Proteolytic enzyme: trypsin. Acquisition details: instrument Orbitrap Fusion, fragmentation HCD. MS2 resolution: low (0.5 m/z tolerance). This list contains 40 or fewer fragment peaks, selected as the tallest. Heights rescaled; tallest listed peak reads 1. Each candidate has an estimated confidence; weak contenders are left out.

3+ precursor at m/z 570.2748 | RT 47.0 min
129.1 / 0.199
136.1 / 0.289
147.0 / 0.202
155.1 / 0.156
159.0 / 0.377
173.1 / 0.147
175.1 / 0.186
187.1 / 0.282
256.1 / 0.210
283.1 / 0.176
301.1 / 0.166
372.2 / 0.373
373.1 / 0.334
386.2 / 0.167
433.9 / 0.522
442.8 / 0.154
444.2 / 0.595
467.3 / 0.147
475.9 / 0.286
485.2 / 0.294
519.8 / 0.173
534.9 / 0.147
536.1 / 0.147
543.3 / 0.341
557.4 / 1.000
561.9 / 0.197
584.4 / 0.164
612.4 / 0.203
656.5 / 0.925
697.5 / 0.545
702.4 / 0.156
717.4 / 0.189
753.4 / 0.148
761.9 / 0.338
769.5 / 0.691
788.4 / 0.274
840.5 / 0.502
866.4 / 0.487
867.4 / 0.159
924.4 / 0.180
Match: DAEGLGQHLAC(cam)PGIDR - 0.85; else something unlisted - 0.15
Modifications: carbamidomethylation on C11 | Elemental formula: C70H113N23O25S | Error: +1.6 ppm | Explained intensity: 33% | Bonds covered: 9 of 15
Annotation:
159.0 → a2
175.1 → y1
187.1 → b2
386.2 → y3-NH3
519.8 → y9(2+)
543.3 → b6
557.4 → y5
612.4 → y11(2+)
697.5 → y13(2+)
717.4 → y6
761.9 → y14(2+)
788.4 → y7